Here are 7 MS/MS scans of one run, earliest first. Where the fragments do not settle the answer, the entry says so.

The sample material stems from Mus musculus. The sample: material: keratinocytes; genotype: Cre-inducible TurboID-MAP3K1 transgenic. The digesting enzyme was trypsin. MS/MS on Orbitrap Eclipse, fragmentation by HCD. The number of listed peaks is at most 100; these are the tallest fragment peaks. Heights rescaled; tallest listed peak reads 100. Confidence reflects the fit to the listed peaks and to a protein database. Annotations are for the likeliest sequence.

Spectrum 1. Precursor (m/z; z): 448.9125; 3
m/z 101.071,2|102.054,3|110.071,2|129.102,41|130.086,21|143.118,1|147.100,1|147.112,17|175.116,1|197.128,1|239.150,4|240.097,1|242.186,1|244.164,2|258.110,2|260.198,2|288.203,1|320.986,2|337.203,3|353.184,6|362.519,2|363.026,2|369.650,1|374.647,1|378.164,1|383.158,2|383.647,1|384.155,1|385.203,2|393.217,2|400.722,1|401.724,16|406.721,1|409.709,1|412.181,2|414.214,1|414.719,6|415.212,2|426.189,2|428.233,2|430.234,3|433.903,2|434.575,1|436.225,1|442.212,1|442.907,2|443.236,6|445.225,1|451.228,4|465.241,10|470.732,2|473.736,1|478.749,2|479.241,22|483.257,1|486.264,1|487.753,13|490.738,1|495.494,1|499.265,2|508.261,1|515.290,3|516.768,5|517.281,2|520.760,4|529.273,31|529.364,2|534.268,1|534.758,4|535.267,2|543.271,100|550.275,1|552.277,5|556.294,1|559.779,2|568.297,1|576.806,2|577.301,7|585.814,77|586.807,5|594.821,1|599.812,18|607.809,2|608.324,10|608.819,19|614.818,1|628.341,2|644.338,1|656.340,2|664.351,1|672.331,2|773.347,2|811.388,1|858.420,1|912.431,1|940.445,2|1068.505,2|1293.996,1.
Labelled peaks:
| m/z | ion |
|---|---|
| 101.071 | imm(Q) |
| 102.054 | imm(E) |
| 129.102 | a1 |
| 130.086 | y1-NH3 |
| 147.112 | y1 |
| 240.097 | EQ-H2O internal |
| 242.186 | y2-H2O |
| 258.110 | EQ internal |
| 260.198 | y2 |
| 337.203 | y5²⁺ |
| 401.724 | y6²⁺ |
| 414.719 | b6²⁺ |
| 442.907 | prec-H2O³⁺ |
| 443.236 | prec-NH3³⁺ |
| 470.732 | b7-NH3²⁺ |
| 479.241 | b7²⁺ |
| 508.261 | y8-NH3²⁺ |
| 516.768 | y8²⁺ |
| 534.268 | b8-H2O²⁺ |
| 534.758 | b8-NH3²⁺ |
| 543.271 | b8²⁺ |
| 585.814 | y9-H2O²⁺ |
| 594.821 | y9²⁺ |
| 599.812 | b9²⁺ |
| 644.338 | a5 |
| 672.331 | b5 |
| 940.445 | b7-NH3 |
| 1068.505 | b8-NH3 |
Suggested sequence: [Carbamidomethyl]-VRTEEREQIK (prob. 45%); else VRTEE[Carbamidomethyl]REQIK (prob. 30%); else VRTE[Carbamidomethyl]EREQIK (prob. 10%); else another sequence or form (prob. 15%)

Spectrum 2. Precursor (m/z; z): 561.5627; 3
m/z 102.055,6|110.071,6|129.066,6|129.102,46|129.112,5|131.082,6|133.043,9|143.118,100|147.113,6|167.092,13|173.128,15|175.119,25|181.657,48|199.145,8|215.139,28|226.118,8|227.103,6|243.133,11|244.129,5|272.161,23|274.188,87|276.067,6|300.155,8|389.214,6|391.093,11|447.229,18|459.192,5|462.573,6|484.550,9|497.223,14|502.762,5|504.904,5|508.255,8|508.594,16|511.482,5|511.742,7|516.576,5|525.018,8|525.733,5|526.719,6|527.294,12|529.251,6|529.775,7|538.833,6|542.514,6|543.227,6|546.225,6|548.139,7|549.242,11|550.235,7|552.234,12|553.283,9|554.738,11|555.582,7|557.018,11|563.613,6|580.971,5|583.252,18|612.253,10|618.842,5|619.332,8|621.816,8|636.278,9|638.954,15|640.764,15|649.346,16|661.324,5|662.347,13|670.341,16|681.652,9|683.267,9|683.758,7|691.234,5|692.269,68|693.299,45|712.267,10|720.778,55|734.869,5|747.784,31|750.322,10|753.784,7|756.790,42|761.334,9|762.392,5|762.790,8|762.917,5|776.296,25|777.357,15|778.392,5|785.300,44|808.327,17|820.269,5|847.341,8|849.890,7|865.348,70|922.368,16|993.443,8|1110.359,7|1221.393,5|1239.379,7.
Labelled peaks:
| m/z | ion |
|---|---|
| 102.055 | imm(E) |
| 129.112 | imm(R) |
| 133.043 | imm(C(cam)) |
| 175.119 | y1 |
| 215.139 | a2 |
| 243.133 | b2 |
| 274.188 | y2 |
| 389.214 | y3 |
| 497.223 | y9²⁺ |
| 549.242 | y4 |
| 583.252 | y10²⁺ |
| 636.278 | y5 |
| 640.764 | y11²⁺ |
| 693.299 | y6 |
| 712.267 | y12-NH3²⁺ |
| 720.778 | y12²⁺ |
| 776.296 | y13-H2O²⁺ |
| 785.300 | y13²⁺ |
| 808.327 | y7 |
| 847.341 | y8-H2O |
| 865.348 | y8 |
| 993.443 | y9 |
Suggested sequence: IEC[Carbamidomethyl]DD[Carbamidomethyl]KGDGSC[Carbamidomethyl]DVR (prob. 30%); else IEC[Carbamidomethyl]D[Carbamidomethyl]DKGDGSC[Carbamidomethyl]DVR (prob. 20%); else IE[Carbamidomethyl]C[Carbamidomethyl]DDKGDGSC[Carbamidomethyl]DVR (prob. 15%); else [Carbamidomethyl]-IEC[Carbamidomethyl]DDKGDGSC[Carbamidomethyl]DVR (prob. 10%); else another sequence or form (prob. 25%)

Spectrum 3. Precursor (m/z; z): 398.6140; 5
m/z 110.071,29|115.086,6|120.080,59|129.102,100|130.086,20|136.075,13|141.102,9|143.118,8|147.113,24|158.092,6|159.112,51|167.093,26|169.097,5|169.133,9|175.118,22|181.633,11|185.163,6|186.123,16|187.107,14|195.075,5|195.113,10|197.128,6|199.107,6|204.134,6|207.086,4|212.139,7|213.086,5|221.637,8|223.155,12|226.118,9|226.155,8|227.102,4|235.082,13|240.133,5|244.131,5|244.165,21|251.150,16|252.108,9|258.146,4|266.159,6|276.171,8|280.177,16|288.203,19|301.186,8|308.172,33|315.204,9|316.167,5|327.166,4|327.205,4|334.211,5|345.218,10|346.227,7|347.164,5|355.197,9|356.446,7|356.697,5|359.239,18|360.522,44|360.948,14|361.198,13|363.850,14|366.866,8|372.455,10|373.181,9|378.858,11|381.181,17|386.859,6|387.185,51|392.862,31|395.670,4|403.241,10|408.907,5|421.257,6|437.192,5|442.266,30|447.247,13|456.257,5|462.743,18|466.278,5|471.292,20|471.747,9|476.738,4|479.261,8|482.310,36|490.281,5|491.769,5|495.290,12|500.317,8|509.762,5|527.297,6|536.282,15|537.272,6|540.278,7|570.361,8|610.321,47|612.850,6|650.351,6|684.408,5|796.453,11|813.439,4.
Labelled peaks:
| m/z | ion |
|---|---|
| 110.071 | imm(H) |
| 129.102 | y1-H2O |
| 130.086 | y1-NH3 |
| 147.113 | y1 |
| 167.093 | a1 |
| 221.637 | y4²⁺ |
| 266.159 | y7³⁺ |
| 280.177 | a2 |
| 308.172 | b2 |
| 327.205 | y3-H2O |
| 345.218 | y3 |
| 355.197 | KPE internal |
| 403.241 | b3-H2O |
| 408.907 | y11³⁺ |
| 421.257 | b3 |
| 442.266 | y4 |
| 447.247 | y12³⁺ |
| 536.282 | b4 |
| 570.361 | y5 |
| 612.850 | y11²⁺ |
| 650.351 | PEKPPT internal |
| 796.453 | y7 |
Suggested sequence: [Carbamidomethyl]-HLLDNDGKDKPEKPPTK (prob. 50%); else H[Carbamidomethyl]LLDNDGKDKPEKPPTK (prob. 15%); else another sequence or form (prob. 35%)

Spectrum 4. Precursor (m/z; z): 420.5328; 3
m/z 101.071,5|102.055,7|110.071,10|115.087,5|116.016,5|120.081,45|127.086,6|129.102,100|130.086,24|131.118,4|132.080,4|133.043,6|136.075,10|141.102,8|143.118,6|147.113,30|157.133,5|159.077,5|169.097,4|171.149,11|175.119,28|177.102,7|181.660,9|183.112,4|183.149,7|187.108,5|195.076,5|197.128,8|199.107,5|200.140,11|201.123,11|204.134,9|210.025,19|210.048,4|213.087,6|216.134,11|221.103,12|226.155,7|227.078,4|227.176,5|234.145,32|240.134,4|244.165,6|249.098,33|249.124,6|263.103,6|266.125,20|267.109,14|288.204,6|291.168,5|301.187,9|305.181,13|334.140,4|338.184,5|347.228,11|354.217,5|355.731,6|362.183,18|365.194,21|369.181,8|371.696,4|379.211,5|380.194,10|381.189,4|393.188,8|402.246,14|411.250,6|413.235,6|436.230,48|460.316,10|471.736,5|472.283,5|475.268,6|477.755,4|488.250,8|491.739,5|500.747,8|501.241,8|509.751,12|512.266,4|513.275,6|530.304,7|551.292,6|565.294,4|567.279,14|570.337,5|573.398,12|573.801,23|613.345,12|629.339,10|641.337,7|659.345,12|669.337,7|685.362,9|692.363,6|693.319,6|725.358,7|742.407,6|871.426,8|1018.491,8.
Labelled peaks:
| m/z | ion |
|---|---|
| 101.071 | a1 |
| 110.071 | imm(H) |
| 120.081 | imm(F) |
| 129.102 | y1-H2O |
| 130.086 | y1-NH3 |
| 133.043 | imm(C(cam)) |
| 147.113 | y1 |
| 216.134 | y2-H2O |
| 234.145 | y2 |
| 266.125 | b2 |
| 305.181 | y3 |
| 334.140 | FDA internal |
| 365.194 | b3 |
| 436.230 | b4 |
| 567.279 | y5 |
| 693.319 | b6 |
Suggested sequence: [Carbamidomethyl]-AHVAPC[Carbamidomethyl]FDASK (prob. 50%); else AH[Carbamidomethyl]VAPC[Carbamidomethyl]FDASK (prob. 25%); else another sequence or form (prob. 25%)

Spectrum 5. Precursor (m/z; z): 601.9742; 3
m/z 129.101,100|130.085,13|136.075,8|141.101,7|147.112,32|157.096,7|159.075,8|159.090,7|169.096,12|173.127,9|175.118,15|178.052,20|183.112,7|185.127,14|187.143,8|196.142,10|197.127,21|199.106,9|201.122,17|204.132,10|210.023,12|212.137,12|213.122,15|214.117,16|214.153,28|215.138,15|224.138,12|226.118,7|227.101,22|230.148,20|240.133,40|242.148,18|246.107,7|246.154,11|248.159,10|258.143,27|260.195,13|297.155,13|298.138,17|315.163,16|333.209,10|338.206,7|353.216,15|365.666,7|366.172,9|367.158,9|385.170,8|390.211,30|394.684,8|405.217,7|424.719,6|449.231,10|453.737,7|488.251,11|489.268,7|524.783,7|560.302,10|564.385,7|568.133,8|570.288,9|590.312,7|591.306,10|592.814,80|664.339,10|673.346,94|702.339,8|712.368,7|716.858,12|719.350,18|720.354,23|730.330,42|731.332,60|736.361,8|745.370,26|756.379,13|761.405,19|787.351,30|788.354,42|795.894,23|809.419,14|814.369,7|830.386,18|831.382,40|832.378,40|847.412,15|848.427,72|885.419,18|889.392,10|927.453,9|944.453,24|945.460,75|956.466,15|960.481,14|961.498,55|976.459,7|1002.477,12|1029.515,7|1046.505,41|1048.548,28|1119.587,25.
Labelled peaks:
| m/z | ion |
|---|---|
| 129.101 | y1-H2O |
| 130.085 | y1-NH3 |
| 147.112 | y1 |
| 214.117 | b3 |
| 240.133 | GVT-H2O internal |
| 246.107 | TGS internal |
| 258.143 | GVT internal |
| 260.195 | y2 |
| 297.155 | b4-H2O |
| 298.138 | PEA internal |
| 315.163 | b4 |
| 385.170 | SPEA internal |
| 424.719 | y8²⁺ |
| 489.268 | y4 |
| 524.783 | y10²⁺ |
| 560.302 | y11²⁺ |
| 664.339 | y13-H2O²⁺ |
| 673.346 | y13²⁺ |
| 716.858 | y14²⁺ |
| 736.361 | y15-H2O²⁺ |
| 745.370 | y15²⁺ |
| 761.405 | y7 |
| 795.894 | y16²⁺ |
| 848.427 | y8 |
| 956.466 | b11 |
| 1048.548 | y10 |
| 1119.587 | y11 |
Suggested sequence: GGVTGSPEASISGSKGD[Carbamidomethyl]LK (prob. 65%); else GGVTGSPEASISGSK[Carbamidomethyl]GDLK (prob. 5%); else another sequence or form (prob. 30%)

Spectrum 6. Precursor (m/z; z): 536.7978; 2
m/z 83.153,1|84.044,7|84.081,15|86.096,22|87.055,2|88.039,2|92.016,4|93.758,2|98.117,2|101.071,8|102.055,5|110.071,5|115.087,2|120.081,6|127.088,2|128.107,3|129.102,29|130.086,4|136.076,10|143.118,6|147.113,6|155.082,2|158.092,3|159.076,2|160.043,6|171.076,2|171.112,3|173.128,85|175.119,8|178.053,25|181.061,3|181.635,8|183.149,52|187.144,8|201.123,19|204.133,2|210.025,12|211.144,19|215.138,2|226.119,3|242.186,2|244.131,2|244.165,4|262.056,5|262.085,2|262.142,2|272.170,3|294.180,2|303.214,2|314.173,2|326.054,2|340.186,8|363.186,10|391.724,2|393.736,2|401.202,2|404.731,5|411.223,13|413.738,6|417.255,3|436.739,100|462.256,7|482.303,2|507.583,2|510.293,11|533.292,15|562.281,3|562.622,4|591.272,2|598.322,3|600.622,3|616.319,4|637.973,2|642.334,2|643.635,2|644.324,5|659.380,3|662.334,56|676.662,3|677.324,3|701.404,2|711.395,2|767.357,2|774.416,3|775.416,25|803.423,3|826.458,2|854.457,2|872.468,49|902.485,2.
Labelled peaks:
| m/z | ion |
|---|---|
| 84.044 | imm(E-H2O) |
| 84.081 | imm(K-NH3) |
| 86.096 | imm(L/I) |
| 102.055 | imm(E) |
| 129.102 | y1-H2O |
| 130.086 | y1-NH3 |
| 143.118 | AV-CO internal |
| 147.113 | y1 |
| 171.112 | AV internal |
| 173.128 | a2 |
| 183.149 | PI-CO internal |
| 201.123 | b2 |
| 211.144 | PI internal |
| 244.131 | y2-H2O |
| 262.142 | y2 |
| 314.173 | IEA internal |
| 340.186 | PIE internal |
| 363.186 | y3 |
| 401.202 | EAVT internal |
| 411.223 | PIEA internal |
| 436.739 | y8²⁺ |
| 462.256 | y4 |
| 510.293 | PIEAV internal |
| 533.292 | y5 |
| 644.324 | y6-H2O |
| 662.334 | y6 |
| 775.416 | y7 |
| 854.457 | y8-H2O |
| 872.468 | y8 |
Suggested sequence: TVPIEAVTS[Formyl]K (prob. 90%)
Matched intensity: 72%

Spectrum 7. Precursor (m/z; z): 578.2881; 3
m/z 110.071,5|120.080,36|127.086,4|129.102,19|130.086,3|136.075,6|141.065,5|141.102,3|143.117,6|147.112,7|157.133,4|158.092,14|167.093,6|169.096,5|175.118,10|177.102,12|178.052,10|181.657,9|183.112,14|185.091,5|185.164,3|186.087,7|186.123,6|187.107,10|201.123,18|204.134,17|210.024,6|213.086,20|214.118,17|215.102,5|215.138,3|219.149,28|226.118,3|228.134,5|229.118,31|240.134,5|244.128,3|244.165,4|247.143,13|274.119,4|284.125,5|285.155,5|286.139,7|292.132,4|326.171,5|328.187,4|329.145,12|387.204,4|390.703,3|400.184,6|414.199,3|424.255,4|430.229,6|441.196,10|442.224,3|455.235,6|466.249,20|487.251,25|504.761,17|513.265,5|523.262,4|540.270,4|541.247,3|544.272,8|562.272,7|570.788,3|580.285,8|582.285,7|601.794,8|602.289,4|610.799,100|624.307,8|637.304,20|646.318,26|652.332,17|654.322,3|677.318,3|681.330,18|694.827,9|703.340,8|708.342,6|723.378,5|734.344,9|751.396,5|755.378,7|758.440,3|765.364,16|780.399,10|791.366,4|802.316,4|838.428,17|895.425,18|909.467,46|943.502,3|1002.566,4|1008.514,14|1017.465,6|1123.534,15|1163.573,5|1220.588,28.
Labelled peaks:
| m/z | ion |
|---|---|
| 110.071 | imm(H) |
| 129.102 | y1-H2O |
| 130.086 | y1-NH3 |
| 141.102 | AP-CO internal |
| 147.112 | y1 |
| 158.092 | NA-CO internal |
| 167.093 | y3²⁺ |
| 169.096 | AP internal |
| 185.091 | PD-CO internal |
| 186.087 | NA internal |
| 186.123 | y2-H2O |
| 187.107 | y2-NH3 |
| 201.123 | a2 |
| 204.134 | y2 |
| 213.086 | PD internal |
| 214.118 | VN internal |
| 215.102 | DV internal |
| 229.118 | b2 |
| 244.128 | y5²⁺ |
| 284.125 | APD internal |
| 285.155 | VNA internal |
| 326.171 | PDI internal |
| 328.187 | b3 |
| 329.145 | DVN internal |
| 390.703 | y7²⁺ |
| 400.184 | DVNA internal |
| 430.229 | y4 |
| 441.196 | PDID internal |
| 487.251 | y5 |
| 504.761 | y9²⁺ |
| 513.265 | b5 |
| 562.272 | y10²⁺ |
| 601.794 | y11-H2O²⁺ |
| 602.289 | y11-NH3²⁺ |
| 610.799 | y11²⁺ |
| 646.318 | y12²⁺ |
| 681.330 | y6 |
| 694.827 | y13-NH3²⁺ |
| 703.340 | y13²⁺ |
| 734.344 | PDIDVH[Carbamidomethyl] internal |
| 765.364 | b14²⁺ |
| 780.399 | y7 |
| 838.428 | b8 |
| 895.425 | y8 |
| 1008.514 | y9 |
| 1123.534 | y10 |
| 1220.588 | y11 |
Suggested sequence: LDVNAPDIDVH[Carbamidomethyl]GPEGK (prob. 40%); else LDVNAPDIDVHGPE[Carbamidomethyl]GK (prob. 30%); else another sequence or form (prob. 30%)